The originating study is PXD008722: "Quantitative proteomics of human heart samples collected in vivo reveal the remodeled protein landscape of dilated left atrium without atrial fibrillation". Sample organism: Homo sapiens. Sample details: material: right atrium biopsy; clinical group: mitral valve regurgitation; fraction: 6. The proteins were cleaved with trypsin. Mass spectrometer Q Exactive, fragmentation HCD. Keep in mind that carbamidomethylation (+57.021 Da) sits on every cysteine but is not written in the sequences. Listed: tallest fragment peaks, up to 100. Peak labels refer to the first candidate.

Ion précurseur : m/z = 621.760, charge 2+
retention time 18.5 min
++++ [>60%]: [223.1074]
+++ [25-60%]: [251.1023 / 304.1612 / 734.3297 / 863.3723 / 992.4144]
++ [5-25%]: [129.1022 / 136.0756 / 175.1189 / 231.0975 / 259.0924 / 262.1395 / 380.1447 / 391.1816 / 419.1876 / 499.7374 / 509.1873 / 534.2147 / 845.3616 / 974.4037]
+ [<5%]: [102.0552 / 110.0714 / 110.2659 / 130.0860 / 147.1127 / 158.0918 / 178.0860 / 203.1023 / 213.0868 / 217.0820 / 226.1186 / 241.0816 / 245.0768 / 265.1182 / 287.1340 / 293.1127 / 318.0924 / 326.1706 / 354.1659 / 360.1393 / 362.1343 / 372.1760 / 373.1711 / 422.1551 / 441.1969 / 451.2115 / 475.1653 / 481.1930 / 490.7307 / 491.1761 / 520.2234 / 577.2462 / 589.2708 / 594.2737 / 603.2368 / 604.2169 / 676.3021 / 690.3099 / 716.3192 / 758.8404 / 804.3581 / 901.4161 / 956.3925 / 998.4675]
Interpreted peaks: 175.1189: y1, 304.1612: y2, 419.1876: y3, 534.2147: y4, 734.3297: y6, 863.3723: y7, 992.4144: y8, 251.1023: b2, 380.1447: b3, 509.1873: b4, 158.0918: y1-17, 287.1340: y2-17, 603.2368: y5-18, 604.2169: y5-17, 716.3192: y6-18, 845.3616: y7-18, 974.4037: y8-18, 362.1343: b3-18, 491.1761: b4-18, 223.1074: a2, 481.1930: a4, 217.0820: int DE-28, 231.0975: int EE-28, 241.0816: int EE-18, 245.0768: int DE, 259.0924: int EE, 265.1182: int YE-28, 293.1127: int YE, 318.0924: int SDD, 354.1659: int EEI-18, 372.1760: int EEI, 422.1551: int YEE, 102.0552: imm E, 136.0756: imm Y
Rank 1: SYEEISDDER
Conf.: very strong
Formula: C50H75N13O24
Source protein: Myomesin-2 (MYOM2, P54296)
Position in protein: 946-955
Taxon: Homo sapiens
Measured neutral mass: 1241.505 Da
Order not shown by the fragments: S1-Y2, I5-S6